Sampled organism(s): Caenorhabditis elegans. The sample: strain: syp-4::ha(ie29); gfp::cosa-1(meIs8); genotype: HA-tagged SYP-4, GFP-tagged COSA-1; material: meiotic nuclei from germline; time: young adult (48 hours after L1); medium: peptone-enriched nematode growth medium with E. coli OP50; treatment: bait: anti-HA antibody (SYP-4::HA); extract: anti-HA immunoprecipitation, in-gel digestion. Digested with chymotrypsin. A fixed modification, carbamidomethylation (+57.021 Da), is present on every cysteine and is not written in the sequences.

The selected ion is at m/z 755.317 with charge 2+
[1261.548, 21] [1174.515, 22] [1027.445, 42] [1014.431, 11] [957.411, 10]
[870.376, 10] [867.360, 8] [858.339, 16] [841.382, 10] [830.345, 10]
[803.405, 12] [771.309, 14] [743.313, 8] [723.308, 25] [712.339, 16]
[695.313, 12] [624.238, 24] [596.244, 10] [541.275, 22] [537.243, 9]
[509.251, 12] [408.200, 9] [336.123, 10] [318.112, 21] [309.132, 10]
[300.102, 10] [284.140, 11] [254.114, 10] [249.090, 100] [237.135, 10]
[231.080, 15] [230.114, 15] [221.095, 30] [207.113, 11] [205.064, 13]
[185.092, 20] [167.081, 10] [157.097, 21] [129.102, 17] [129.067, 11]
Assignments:
129.102	int(VG-CO)
157.097	int(VG)
185.092	b2-CH4SO
221.095	a2
230.114	y3-H2O
231.080	b2-H2O
237.135	int(HV)
249.090	b2
309.132	int(GNH)
318.112	b3-H2O
336.123	b3
408.200	int(GNHV)
541.275	y6
695.313	y8-NH3
712.339	y8
841.382	y9
1027.445	y11
1174.515	y12
1261.548	y13
Peptide: M(ox)TSFGEEGNHVGSAA
Probability correct: 90%
Theoretical neutral mass: 1508.6202 Da
Bond coverage: 6 of 14
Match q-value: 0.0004
Protein: 2-oxoisovalerate dehydrogenase subunit alpha, mitochondrial (bckd-1A, O45924)
Position in protein: 115-129
Specificity: one end was not made by the enzyme
Stretches of unproven order: M1-T2, G5-E6, G8-N9, H10-A15